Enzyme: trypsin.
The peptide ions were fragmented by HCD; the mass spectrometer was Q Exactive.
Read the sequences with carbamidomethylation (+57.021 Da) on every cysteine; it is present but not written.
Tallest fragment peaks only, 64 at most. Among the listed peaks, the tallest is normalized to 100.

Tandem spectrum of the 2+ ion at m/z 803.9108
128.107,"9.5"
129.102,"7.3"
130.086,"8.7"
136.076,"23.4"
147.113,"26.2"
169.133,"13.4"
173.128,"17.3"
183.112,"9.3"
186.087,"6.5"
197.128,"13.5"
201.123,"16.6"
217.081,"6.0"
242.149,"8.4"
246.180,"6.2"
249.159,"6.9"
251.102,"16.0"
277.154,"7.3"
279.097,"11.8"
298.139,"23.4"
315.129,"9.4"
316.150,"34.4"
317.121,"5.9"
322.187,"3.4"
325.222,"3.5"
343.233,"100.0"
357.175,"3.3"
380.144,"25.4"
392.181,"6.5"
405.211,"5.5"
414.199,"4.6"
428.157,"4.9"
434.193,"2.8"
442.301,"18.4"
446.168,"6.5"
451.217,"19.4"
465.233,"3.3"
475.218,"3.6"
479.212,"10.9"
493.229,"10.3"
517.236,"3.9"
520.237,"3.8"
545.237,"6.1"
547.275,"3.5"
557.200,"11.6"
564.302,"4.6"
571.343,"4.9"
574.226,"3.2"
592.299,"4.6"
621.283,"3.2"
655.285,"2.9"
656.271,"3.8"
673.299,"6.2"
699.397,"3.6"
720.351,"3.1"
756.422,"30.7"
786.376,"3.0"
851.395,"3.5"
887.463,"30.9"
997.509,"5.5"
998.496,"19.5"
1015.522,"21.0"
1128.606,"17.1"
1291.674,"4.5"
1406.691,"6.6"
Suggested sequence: VTDYLQMGQEVPVK (0.99)
Mods: none; Calculated monoisotopic mass: 1605.8072 Da; Error: -0.1 ppm; Cleavages seen: 12 of 13; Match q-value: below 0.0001; Order not shown by the fragments: V1-T2
Matched peaks: 129.10 y1-H2O | 130.09 y1-NH3 | 136.08 imm Y | 147.11 y1 | 169.13 int. VP-CO | 173.13 a2 | 183.11 b2-H2O | 186.09 int. GQ | 197.13 int. VP | 201.12 b2 | 217.08 int. TD | 242.15 int. LQ | 246.18 y2 | 249.16 int. YL-CO | 251.10 int. DY-CO | 277.15 int. YL | 279.10 int. DY | 298.14 b3-H2O | 315.13 int. GQE | 316.15 b3 | 325.22 y3-H2O | 343.23 y3 | 357.18 int. QEV | 380.14 int. TDY | 392.18 int. DYL | 405.21 int. YLQ | 414.20 int. GQEV | 442.30 y4 | 446.17 int. MGQE | 451.22 a4 | 479.21 b4 | 493.23 int. TDYL | 520.24 int. DYLQ | 564.30 a5 | 571.34 y5 | 592.30 b5 | 699.40 y6 | 720.35 b6 | 756.42 y7 | 851.40 b7 | 887.46 y8 | 997.51 y9-H2O | 998.50 y9-NH3 | 1015.52 y9 | 1128.61 y10 | 1291.67 y11 | 1406.69 y12